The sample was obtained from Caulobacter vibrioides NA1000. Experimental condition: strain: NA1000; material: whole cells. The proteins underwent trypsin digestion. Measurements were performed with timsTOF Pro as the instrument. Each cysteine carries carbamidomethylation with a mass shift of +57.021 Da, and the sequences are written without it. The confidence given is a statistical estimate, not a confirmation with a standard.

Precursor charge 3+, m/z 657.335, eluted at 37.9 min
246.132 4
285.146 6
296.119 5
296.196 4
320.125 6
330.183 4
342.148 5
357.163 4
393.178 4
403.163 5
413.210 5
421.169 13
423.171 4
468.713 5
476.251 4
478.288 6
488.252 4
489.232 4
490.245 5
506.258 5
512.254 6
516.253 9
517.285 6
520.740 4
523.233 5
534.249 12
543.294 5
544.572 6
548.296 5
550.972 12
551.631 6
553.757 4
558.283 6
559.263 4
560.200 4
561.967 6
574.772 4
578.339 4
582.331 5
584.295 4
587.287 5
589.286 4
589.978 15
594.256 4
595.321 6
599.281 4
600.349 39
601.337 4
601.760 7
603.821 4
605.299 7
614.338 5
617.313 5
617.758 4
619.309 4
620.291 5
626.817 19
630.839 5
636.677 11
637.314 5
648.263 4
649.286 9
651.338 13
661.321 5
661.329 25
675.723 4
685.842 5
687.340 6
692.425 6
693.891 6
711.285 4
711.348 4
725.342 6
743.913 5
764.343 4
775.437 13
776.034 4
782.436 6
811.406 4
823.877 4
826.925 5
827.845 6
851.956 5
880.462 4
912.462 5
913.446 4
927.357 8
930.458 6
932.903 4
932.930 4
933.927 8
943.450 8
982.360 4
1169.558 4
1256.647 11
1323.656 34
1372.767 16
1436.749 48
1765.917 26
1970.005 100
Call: GFDTLLAHRPM[+15.9949]DPWLGK
Confidence: very high, 99%
Modified residues: oxidation on M11 | Elemental formula: C90H136N24O24S | Intensity explained: 45% | Backbone bonds with an ion: 9 of 16 | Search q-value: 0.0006 | Protein's organism: Caulobacter vibrioides | Residues whose order the peaks leave open: G1-F2, R9-D12, P13-G16
Peak assignments:
m/z 320.13: b3
m/z 393.18: a4
m/z 403.16: b4-H2O
m/z 421.17: b4
m/z 478.29: int LAHR
m/z 506.26: a5
m/z 512.25: int DPWL
m/z 516.25: b5-H2O
m/z 534.25: b5
m/z 558.28: y9²⁺
m/z 600.35: y5
m/z 619.31: b11-H2O²⁺
m/z 626.82: y10²⁺
m/z 651.34: prec-H2O³⁺
m/z 685.84: b12²⁺
m/z 725.34: b13-H2O²⁺
m/z 912.46: b16²⁺
m/z 1323.66: y11
m/z 1436.75: y12
m/z 1765.92: y15
m/z 1970.01: prec